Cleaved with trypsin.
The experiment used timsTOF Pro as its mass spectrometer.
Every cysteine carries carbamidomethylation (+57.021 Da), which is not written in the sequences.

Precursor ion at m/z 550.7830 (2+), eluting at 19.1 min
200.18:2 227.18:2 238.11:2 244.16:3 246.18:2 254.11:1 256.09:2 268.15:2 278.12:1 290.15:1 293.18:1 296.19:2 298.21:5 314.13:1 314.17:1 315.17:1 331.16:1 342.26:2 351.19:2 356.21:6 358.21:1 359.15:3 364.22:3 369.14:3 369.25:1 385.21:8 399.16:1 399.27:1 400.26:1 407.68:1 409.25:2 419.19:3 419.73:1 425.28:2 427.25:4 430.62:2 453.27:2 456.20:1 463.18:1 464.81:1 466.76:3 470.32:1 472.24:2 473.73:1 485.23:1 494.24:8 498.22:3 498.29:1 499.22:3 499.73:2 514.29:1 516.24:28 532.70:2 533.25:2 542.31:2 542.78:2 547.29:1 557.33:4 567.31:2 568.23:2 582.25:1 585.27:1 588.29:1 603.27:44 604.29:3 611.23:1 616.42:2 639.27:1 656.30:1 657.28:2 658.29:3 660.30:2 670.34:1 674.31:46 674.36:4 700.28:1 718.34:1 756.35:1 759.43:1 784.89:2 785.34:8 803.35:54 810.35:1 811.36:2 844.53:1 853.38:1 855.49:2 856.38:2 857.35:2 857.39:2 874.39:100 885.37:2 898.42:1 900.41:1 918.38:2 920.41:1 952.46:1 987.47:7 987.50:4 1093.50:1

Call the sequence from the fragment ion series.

The 2+ precursor ion, m/z 550.7830, has neutral mass 1099.551 Da.

y-ion ladder, read starting at the C-terminus, from H2O plus a proton (19.018):
y2 290.15: +271.13 = perhaps D + R (order unknown)
y3 419.19: +129.04 = E
y4 516.24: +97.05 = P
y5 603.27: +87.03 = S
y6 674.31: +71.04 = A
y7 803.35: +129.04 = E
y8 874.39: +71.04 = A
y9 987.47: +113.08 = L/I
MH+ - last y ion: 113.09 = L/I

The b series is read from the N-terminus and starts from a proton (1.007):
b2 227.18: +226.17 = maybe L/I + L/I
b3 298.21: +71.03 = A
b4 427.25: +129.04 = E
b5 498.29: +71.04 = A

Partial sequence: LLAEASPE[271.13]. L stands for leucine or isoleucine, which have the same mass.

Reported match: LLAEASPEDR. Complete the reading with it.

DR weighs 271.128, for the gap of 271.13.
Its calculated mass is 1099.551 Da, and the precursor gives 1099.551.

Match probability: 99%
Peak labels: [(874.39, "y8"), (803.35, "y7"), (674.31, "y6"), (603.27, "y5"), (516.24, "y4"), (494.24, "y9^2"), (385.21, "int. LAEA"), (785.34, "y7-18"), (987.47, "y9"), (298.21, "b3"), (427.25, "b4"), (419.19, "y3"), (498.22, "y4-18"), (499.22, "y4-17"), (227.18, "b2"), (657.28, "y6-17"), (856.38, "y8-18"), (857.39, "y8-18 isotope"), (857.35, "y8-17"), (567.31, "b6-18"), (656.30, "y6-18"), (290.15, "y2"), (314.17, "int. LAE"), (585.27, "y5-18"), (485.23, "y9-18^2"), (314.13, "int. SPE"), (498.29, "b5")]